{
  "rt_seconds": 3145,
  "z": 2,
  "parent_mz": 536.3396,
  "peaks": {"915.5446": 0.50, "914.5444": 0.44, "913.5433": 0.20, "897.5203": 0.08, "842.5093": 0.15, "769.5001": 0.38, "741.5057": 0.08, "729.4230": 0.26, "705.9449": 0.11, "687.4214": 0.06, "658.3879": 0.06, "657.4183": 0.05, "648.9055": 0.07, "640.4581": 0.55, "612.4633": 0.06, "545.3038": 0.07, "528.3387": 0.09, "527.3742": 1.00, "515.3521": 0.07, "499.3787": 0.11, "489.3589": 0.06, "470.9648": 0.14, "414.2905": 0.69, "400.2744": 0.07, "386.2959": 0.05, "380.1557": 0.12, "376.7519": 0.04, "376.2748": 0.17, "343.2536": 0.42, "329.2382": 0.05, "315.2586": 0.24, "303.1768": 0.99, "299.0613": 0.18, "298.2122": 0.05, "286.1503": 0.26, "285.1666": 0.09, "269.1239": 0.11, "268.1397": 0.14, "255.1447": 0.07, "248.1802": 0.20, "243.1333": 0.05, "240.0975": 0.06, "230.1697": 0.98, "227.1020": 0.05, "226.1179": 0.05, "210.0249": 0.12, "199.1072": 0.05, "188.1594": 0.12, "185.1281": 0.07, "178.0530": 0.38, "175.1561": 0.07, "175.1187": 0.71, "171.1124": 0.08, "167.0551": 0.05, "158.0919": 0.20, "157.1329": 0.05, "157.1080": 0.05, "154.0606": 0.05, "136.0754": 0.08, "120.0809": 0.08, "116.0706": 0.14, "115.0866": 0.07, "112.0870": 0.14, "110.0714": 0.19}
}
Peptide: [+229.1629]-LALLEQR
Reliability: 0.50
Could also be: [+229.1629]-IALLEQR - 0.50
The sequence fits with Ile and with Leu.
Peak identities for the leading candidate:
Imm-R-NH3 112.0870
y1-H2O 157.1080
int AL-CO 157.1329
y1-NH3 158.0919
y1 175.1187
int AL 185.1281
intact tag 230.1697
int LE 243.1333
y2-H2O 285.1666
y2-NH3 286.1503
int ALL 298.2122
y2 303.1768
a1 315.2586
b1 343.2536
a2 386.2959
b2 414.2905
a3 499.3787
b3 527.3742
y4 545.3038
a4 612.4633
b4 640.4581
y5 658.3879
y6 729.4230
a5 741.5057
b5 769.5001

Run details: Enzyme used for proteolysis: trypsin.